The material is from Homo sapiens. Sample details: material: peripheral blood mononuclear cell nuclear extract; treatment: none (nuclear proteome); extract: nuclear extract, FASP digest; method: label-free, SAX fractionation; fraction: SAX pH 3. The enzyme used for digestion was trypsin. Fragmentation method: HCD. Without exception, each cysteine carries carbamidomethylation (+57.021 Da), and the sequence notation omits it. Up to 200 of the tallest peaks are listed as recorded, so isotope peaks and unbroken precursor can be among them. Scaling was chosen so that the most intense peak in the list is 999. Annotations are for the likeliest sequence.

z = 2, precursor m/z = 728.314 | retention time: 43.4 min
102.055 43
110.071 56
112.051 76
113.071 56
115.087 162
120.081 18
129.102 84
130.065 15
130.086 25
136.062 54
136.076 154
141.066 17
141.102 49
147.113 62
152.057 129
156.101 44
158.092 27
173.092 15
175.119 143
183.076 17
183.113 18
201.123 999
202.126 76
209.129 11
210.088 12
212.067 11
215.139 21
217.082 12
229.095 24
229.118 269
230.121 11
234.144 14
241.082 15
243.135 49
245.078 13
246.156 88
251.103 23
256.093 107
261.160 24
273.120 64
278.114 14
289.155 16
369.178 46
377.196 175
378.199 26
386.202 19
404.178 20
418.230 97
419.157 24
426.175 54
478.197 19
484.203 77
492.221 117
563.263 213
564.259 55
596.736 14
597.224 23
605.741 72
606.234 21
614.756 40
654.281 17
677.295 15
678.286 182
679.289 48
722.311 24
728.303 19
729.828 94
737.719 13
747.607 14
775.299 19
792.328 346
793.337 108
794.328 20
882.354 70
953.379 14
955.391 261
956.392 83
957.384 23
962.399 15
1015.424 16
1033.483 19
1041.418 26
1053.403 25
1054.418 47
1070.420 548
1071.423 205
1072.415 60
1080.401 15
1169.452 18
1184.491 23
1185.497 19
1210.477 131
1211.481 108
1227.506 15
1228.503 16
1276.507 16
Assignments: 175.119 y1 +R, 246.156 y2 +A, 377.196 y3 +M, 492.221 y4 +D, 563.263 y5 +A, 678.286 y6 +D, 792.328 y7 +N, 955.391 y8 +Y, 478.197 y8 2+, 1070.420 y9 +D, 1227.506 y10 +R[Deamidated], 229.118 b2 +DI, 386.202 b3 +R[Deamidated], 1210.477 b10, 605.741 b10 2+, 158.092 y1-NH3, 775.299 y7-NH3, 1053.403 y9-NH3, 369.178 b3-NH3, 484.203 b4-NH3, 596.736 b10-H2O 2+, 597.224 b10-NH3 2+, 201.123 a2, 273.120 int(R[Deamidated]D), 278.114 int(YN), 136.076 immonium Y, 202.126 a2 isotope, 230.121 b2 isotope, 378.199 y3 isotope, 679.289 y6 isotope, 793.337 y7 isotope, 956.392 y8 isotope, 1071.423 y9 isotope, 1211.481 b10 isotope, 1228.503 y10 isotope
Likeliest peptide: DIR[Deamidated]DYNDADMAR [near certain]
PTMs: citrullination on R3
Intensity explained: 68%
Bond coverage: 10 of 11
Protein: LRP chaperone MESD (MESD, Q14696)